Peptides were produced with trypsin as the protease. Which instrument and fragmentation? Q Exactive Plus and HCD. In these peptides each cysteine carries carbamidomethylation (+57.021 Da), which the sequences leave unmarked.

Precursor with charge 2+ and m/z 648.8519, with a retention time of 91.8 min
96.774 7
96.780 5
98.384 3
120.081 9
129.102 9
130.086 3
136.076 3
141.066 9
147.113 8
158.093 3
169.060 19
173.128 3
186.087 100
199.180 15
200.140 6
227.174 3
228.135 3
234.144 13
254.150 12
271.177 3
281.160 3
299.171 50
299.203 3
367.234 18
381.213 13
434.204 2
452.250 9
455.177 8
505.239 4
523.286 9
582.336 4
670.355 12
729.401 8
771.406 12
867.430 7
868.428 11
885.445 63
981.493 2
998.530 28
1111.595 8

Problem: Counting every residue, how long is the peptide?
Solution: Length: 12 residues.

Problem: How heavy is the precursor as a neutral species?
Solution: Subtract 1.00728 from the m/z and multiply the result by 2: 1295.689 Da.

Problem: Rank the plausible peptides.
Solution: ANLINTFAAFSK - 99%

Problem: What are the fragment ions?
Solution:
  147.113 y1
  234.144 y2
  381.213 y3
  452.250 y4
  523.286 y5
  670.355 y6
  771.406 y7
  885.445 y8
  998.530 y9
  186.087 b2
  299.171 b3
  129.102 y1-H2O
  130.086 y1-NH3
  867.430 y8-H2O
  169.060 b2-NH3
  281.160 b3-H2O
  158.093 a2
  271.177 a3
  199.180 internal LI-CO
  200.140 internal NL-CO
  227.174 internal LI
  228.135 internal NL
  434.204 internal NTFA
  120.081 F immonium